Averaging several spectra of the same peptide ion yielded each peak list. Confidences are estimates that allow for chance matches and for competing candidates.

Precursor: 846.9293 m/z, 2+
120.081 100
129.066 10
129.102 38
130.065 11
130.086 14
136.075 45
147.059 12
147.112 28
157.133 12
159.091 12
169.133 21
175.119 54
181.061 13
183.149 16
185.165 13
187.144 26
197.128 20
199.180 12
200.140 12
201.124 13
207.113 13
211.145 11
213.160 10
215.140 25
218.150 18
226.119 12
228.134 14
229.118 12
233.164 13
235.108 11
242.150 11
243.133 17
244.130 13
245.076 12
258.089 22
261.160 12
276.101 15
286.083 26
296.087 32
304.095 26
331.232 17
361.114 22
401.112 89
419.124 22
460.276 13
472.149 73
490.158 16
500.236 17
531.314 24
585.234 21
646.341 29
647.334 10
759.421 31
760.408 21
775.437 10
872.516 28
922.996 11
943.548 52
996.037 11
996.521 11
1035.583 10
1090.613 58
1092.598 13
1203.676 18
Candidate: EC(+71.04)DALFALLDAELAK
Certainty: firm
Formula: C75H121N17O25S | Theoretical neutral mass: 1691.8440 Da | Matched intensity: 62% | Bonds covered: 13 of 14 | Species: Escherichia coli | Order taken from the database: E1-C2
Identified fragments:
120.081 100 immonium F
129.066 10 n/a
129.102 38 y1-H2O
130.065 11 n/a
130.086 14 y1-NH3
136.075 45 n/a
147.059 12 n/a
147.112 28 y1
157.133 12 n/a
159.091 12 n/a
169.133 21 n/a
175.119 54 n/a
181.061 13 n/a
183.149 16 n/a
185.165 13 n/a
187.144 26 n/a
197.128 20 n/a
199.180 12 n/a
200.140 12 y2-H2O
201.124 13 y2-NH3
207.113 13 n/a
211.145 11 n/a
213.160 10 n/a
215.140 25 internal EL-CO
218.150 18 y2
226.119 12 n/a
228.134 14 n/a
229.118 12 internal LD
233.164 13 internal LF-CO
235.108 11 n/a
242.150 11 n/a
243.133 17 internal EL
244.130 13 n/a
245.076 12 n/a
258.089 22 n/a
261.160 12 internal LF
276.101 15 a2
286.083 26 b2-H2O
296.087 32 n/a
304.095 26 b2
331.232 17 y3
361.114 22 internal C(+71.04)DA
401.112 89 b3-H2O
419.124 22 b3
460.276 13 y4
472.149 73 b4-H2O
490.158 16 b4
500.236 17 n/a
531.314 24 y5
585.234 21 b5-H2O
646.341 29 y6
647.334 10 y6 iso1
759.421 31 y7
760.408 21 n/a
775.437 10 n/a
872.516 28 y8
922.996 11 n/a
943.548 52 y9
996.037 11 n/a
996.521 11 n/a
1035.583 10 n/a
1090.613 58 y10
1092.598 13 n/a
1203.676 18 y11

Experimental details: Organism(s): Escherichia coli. For these spectra the fragmentation method was HCD.